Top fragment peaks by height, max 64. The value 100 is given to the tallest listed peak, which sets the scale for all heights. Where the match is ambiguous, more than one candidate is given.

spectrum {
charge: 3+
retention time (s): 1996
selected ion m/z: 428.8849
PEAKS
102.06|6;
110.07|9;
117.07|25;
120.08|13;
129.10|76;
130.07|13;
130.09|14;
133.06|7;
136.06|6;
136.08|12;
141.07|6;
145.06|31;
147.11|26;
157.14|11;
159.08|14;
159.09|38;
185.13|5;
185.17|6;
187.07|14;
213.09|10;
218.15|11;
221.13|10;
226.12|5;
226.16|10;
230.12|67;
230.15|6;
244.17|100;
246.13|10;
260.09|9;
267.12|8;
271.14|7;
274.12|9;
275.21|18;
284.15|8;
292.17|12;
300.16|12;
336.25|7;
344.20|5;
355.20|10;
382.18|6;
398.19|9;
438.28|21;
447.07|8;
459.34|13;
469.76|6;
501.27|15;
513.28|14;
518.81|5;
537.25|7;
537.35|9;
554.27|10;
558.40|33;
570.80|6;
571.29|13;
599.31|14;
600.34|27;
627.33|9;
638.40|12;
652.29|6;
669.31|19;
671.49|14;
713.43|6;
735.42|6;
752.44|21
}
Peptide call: SGDSWNTVYKK
Chance of being right: 99%
Molecular formula: C57H85N15O19
Calculated monoisotopic mass: 1283.6146 Da
Explained intensity: 37%
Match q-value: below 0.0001
Neutral mass: 1283.633 Da
Residues the ladder does not order: none
Fragment matches:
  117.07 a2
  129.10 y1-H2O
  130.09 y1-NH3
  136.08 Y immonium
  145.06 b2
  147.11 y1
  159.09 W immonium
  260.09 b3
  275.21 y2
  438.28 y3
  469.76 y7 2+
  513.28 y8 2+
  537.35 y4
  570.80 y9 2+
  599.31 y10 2+
  638.40 y5
  735.42 y6-NH3
  752.44 y6

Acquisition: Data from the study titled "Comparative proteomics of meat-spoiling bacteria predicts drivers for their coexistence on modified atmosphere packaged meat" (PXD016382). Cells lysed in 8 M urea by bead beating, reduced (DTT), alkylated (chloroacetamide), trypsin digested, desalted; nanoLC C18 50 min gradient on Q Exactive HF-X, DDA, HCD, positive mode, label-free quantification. The sample: material: bacterial cells; medium: meat simulation medium; time: exponential growth phase. Proteolysis: trypsin. Measured on Q Exactive HF-X (HCD).